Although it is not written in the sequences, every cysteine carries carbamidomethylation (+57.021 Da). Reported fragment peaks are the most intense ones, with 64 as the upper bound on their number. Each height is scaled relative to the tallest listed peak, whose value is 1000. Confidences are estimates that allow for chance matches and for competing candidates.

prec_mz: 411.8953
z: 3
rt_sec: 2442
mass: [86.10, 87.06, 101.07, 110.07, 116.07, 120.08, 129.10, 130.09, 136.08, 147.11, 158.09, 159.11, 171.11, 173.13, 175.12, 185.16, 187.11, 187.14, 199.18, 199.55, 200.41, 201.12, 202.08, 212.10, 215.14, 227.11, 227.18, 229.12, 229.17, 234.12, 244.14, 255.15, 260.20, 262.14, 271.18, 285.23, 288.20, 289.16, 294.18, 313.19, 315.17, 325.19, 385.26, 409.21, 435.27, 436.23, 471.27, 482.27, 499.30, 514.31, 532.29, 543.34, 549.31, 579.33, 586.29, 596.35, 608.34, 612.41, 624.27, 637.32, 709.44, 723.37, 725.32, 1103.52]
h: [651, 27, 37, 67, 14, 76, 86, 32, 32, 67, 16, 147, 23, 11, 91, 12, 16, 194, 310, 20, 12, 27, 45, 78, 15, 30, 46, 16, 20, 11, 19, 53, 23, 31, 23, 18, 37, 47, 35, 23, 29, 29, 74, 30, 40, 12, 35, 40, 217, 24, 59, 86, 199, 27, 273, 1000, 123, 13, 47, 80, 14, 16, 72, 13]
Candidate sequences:
#1 SRINDVNFLR (confident, 99%)
Mods: none
Elemental formula: C53H88N18O16
Calculated monoisotopic mass: 1232.6626 Da
Protein match: Alpha-1,4 glucan phosphorylase (A0A3Q0KNL7)
Residues: 519-528
Species: Schistosoma mansoni
Neutral mass: 1232.664 Da
Residues whose order the peaks leave open: S1-R2, I3-N4
Peak assignments: 86.10 = immonium L/I | 586.29 = b5 | 549.31 = y4 | 175.12 = y1 | 120.08 = immonium F | 532.29 = y4-NH3 | 435.27 = y3 | 288.20 = y2 | 471.27 = b4 | 227.11 = b2-NH3 | 87.06 = immonium N | 271.18 = y2-NH3 | 244.14 = b2 | 158.09 = y1-NH3

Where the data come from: The sample was taken from Schistosoma mansoni. Sample conditions: material: esophageal fragment; time: adult, 45 days after mouse infection. The peptides come from proteins digested with trypsin.